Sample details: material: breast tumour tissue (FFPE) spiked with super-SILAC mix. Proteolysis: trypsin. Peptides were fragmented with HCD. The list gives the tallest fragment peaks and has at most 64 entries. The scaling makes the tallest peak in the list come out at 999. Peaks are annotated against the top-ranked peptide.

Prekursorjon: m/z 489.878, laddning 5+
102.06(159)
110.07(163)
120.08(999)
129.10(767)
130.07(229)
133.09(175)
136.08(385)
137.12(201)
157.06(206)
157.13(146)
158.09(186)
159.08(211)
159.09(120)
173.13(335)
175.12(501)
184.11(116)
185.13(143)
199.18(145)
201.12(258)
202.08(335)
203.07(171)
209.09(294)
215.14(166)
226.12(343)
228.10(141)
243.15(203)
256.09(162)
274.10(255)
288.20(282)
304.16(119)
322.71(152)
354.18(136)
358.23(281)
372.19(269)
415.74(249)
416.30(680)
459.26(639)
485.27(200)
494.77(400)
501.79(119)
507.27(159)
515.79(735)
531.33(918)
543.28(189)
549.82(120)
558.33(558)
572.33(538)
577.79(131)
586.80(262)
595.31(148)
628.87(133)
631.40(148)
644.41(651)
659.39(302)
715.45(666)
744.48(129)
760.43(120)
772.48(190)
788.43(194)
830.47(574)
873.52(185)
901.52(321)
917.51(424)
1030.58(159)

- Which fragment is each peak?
  175.12  y1 +R
288.20  y2 +I
416.30  y3 +K
531.33  y4 +D
644.41  y5 +L
322.71  y5^2
715.45  y6 +A
358.23  y6^2
830.47  y7 +D
415.74  y7^2
917.51  y8 +S
459.26  y8^2
494.77  y9^2 +A
595.31  y11^2 +SN
243.15  b2 +NK
372.19  b3 +E
1030.58  b8
515.79  b8^2
572.33  b9^2 +L
628.87  b10^2 +I
158.09  y1-17
543.28  y10-17^2
586.80  y11-17^2
226.12  b2-17
354.18  b3-18
507.27  b8-17^2
157.13  AL-28 internal
159.08  AS internal
173.13  IS-28 internal
185.13  AL internal
201.12  IS internal
202.08  SN internal
203.07  SD internal
256.09  ASD-18 internal
274.10  ASD internal
102.06  E immonium
120.08  F immonium

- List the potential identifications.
  NKEIFLRELISNASDALDKIR
Confidence: 0.98

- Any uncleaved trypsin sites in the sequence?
  3; cleavage was missed after K2, R7 and K19.